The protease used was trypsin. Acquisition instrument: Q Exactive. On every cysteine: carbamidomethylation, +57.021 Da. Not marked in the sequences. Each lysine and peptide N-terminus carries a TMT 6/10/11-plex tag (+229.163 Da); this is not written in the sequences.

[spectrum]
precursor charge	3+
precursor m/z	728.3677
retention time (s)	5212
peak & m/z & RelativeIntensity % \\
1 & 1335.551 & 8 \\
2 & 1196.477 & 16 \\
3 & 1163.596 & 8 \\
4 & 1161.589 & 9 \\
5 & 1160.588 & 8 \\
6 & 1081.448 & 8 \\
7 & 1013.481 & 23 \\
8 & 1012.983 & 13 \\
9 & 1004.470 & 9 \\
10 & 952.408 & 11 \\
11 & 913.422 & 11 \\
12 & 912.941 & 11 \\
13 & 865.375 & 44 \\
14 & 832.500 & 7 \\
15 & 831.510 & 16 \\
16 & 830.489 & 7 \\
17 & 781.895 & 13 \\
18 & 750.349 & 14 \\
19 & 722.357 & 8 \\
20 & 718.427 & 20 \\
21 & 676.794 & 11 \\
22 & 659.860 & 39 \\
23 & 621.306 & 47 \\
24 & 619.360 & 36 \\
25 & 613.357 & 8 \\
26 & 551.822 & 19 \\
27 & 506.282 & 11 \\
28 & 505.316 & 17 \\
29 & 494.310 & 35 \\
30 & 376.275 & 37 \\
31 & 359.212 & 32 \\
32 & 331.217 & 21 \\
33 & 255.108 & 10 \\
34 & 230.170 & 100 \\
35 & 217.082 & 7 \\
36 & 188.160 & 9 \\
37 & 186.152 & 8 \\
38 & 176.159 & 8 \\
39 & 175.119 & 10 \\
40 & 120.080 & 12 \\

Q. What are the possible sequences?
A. EFDEDSEDRLVNEK
Estimated confidence: 99%

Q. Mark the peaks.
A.
376.28,y1
505.32,y2
619.36,y3
718.43,y4
831.51,y5
494.31,y6²⁺
551.82,y7²⁺
659.86,y9²⁺
781.90,y11²⁺
912.94,y13²⁺
359.21,b1
506.28,b2
621.31,b3
750.35,b4
865.38,b5
952.41,b6
1081.45,b7
1196.48,b8
676.79,b9²⁺
1335.55,b9-NH3
331.22,a1
722.36,p-H2O³⁺
217.08,SE internal
120.08,immonium F
230.17,intact tag

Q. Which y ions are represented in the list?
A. y1, y2, y3, y4, y5, y6, y7, y9, y11 and y13.

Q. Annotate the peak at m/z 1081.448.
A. The annotation at m/z 1081.448 is b7, which stands for the first 7 residues (EFDEDSE), charge 1+.